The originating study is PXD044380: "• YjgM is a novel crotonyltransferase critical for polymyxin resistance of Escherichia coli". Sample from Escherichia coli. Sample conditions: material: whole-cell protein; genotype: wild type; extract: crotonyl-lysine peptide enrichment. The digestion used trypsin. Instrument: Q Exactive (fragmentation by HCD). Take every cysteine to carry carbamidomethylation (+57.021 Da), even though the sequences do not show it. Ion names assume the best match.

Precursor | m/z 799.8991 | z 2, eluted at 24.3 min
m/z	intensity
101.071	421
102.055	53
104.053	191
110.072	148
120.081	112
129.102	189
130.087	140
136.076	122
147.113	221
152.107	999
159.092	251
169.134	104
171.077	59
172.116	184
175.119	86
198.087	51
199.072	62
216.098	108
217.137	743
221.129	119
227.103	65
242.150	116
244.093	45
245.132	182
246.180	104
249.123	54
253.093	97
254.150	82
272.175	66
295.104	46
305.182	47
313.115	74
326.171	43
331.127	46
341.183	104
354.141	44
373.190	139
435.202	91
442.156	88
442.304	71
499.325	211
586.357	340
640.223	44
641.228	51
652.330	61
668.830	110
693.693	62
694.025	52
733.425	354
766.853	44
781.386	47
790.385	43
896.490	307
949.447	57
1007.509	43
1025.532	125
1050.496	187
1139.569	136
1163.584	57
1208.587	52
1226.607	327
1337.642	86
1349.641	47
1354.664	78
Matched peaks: 101.071 is immonium Q, 102.055 is immonium E, 104.053 is immonium M, 120.081 is immonium F, 129.102 is y_1-H2O, 130.087 is y_1-NH3, 136.076 is immonium Y, 147.113 is y_1, 198.087 is internal-QS-H2O, 216.098 is internal-QS, 217.137 is a_2, 242.150 is internal-LQ, 244.093 is internal-NE, 245.132 is b_2, 246.180 is y_2, 254.150 is internal-GK(cr), 313.115 is internal-SNE-H2O, 331.127 is internal-SNE, 341.183 is internal-SGK(cr), 373.190 is b_3, 442.304 is y_3, 499.325 is y_4, 586.357 is y_5, 668.830 is y_11-H2O 2+, 733.425 is y_6, 896.490 is y_7, 1025.532 is y_8, 1139.569 is y_9, 1208.587 is y_10-H2O, 1226.607 is y_10, 1337.642 is y_11-NH3, 1354.664 is y_11
Sequences that fit: {"MLQSNEYFSGK(cr)VK": 0.99}
Modifications: crotonylation on K11; Formula: C72H111N17O22S; Error: +1.6 ppm; Intensity explained: 61%; Source protein: Pyrimidine/purine nucleoside phosphorylase (ppnP, P0C039); Location: 1-13; Organism: Escherichia coli; Precursor neutral mass: 1597.784 Da